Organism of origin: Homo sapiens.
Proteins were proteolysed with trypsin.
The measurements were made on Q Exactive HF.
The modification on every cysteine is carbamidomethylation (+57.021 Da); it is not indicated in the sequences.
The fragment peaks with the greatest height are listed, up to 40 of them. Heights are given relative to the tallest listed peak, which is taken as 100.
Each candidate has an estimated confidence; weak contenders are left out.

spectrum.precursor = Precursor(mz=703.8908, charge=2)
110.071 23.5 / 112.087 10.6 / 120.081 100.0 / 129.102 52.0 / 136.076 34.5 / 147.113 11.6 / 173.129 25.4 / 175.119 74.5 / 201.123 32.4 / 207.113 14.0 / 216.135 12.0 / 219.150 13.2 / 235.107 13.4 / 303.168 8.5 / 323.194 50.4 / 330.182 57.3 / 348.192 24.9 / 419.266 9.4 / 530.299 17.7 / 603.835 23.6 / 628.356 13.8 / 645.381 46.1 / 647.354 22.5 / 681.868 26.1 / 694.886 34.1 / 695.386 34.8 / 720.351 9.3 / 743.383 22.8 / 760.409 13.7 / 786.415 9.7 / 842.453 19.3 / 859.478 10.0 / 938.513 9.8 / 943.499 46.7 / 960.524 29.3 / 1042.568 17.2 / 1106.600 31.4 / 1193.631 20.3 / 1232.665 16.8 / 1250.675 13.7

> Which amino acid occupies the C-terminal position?
Arginine, written R.

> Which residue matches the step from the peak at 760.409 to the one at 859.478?
Gap of 99.069 observed, consistent with residue mass 99.068 for valine (V).

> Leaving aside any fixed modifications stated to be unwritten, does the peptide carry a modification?
Nope.

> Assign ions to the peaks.
y1 at 175.119 | y5 at 645.381 | y6 at 760.409 | y7 at 859.478 | y8 at 960.524 | y9++ at 530.299 | y10++ at 603.835 | y11++ at 647.354 | b2 at 201.123 | b3 at 348.192 | b11 at 1232.665 | y5-NH3 at 628.356 | y6-NH3 at 743.383 | y7-NH3 at 842.453 | y8-NH3 at 943.499 | y9-NH3 at 1042.568 | b3-H2O at 330.182 | a2 at 173.129 | precursor-H2O++ at 694.886 | internal SF-CO at 207.113 | internal SF at 235.107 | imm R-NH3 at 112.087 | imm F at 120.081 | precursor-H2O++ 13C at 695.386

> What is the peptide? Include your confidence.
#1 LSFVTVDSNLRR: very strong

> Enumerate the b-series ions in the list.
b2, b3 and b11.

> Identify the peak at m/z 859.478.
The peak at m/z 859.478 is y7: the last 7 residues (VDSNLRR), charge 1+.

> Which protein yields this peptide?
Alpha-2-macroglobulin (A2M, Q7SIH1, Bos taurus), residues 350 to 361.